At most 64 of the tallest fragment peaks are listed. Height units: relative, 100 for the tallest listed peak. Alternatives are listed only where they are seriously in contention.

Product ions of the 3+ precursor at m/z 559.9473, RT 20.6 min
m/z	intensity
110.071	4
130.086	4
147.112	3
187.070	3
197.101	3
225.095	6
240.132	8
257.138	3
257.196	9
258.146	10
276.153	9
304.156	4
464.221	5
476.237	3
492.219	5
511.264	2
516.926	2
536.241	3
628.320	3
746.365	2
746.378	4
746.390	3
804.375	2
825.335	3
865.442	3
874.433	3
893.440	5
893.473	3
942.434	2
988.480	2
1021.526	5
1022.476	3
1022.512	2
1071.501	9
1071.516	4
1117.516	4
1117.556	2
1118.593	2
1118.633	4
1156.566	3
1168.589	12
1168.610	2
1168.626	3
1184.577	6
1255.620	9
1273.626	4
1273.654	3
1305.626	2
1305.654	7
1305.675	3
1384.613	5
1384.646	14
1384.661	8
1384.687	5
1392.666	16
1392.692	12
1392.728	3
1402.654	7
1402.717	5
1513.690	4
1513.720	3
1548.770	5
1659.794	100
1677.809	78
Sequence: EGVSHFFRELAEEK 99%
Formula: C75H112N20O24
Calculated monoisotopic mass: 1676.8158 Da
Mass error: +2.5 ppm
Cleavages seen: 11 of 13
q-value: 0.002
Protein match: Ferritin light chain (FTL, P02792)
Protein positions: 46-59
Order not shown by the fragments: R8-L10
Matched peaks: imm. H at 110.071, y1-NH3 at 130.086, y1 at 147.112, b2 at 187.070, a3 at 258.146, y2 at 276.153, y4 at 476.237, b5-H2O at 492.219, y8^2 at 511.264, y13^3 at 516.926, b11-H2O^2 at 628.320, y12^2 at 746.378, b7 at 804.375, y8 at 1021.526, b9-H2O at 1071.501, y9 at 1168.610, b10-H2O at 1184.577, b11-H2O at 1255.620, b11 at 1273.626, y10 at 1305.654, b12-H2O at 1384.661, y11 at 1392.692, b12 at 1402.654, b13-H2O at 1513.720, y13 at 1548.770, p at 1677.809

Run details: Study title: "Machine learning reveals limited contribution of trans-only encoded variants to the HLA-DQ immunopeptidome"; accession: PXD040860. Derived from Homo sapiens. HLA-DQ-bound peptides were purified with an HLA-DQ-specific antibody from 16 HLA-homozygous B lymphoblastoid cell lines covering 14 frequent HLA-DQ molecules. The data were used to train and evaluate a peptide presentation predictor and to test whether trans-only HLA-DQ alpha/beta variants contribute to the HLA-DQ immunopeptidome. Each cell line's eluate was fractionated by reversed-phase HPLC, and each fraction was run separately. Experimental condition: run type: fraction series; strain: IHW09084; material: HLA-homozygous B lymphoblastoid cells; medium: RPMI with 15% fetal bovine serum and sodium pyruvate; extract: HLA-DQ-bound peptides (SPVL3 antibody affinity eluate); fraction: RP-HPLC fraction 22. Note that the peptides were measured with no protease digestion. For these measurements the instrument was TripleTOF 5600.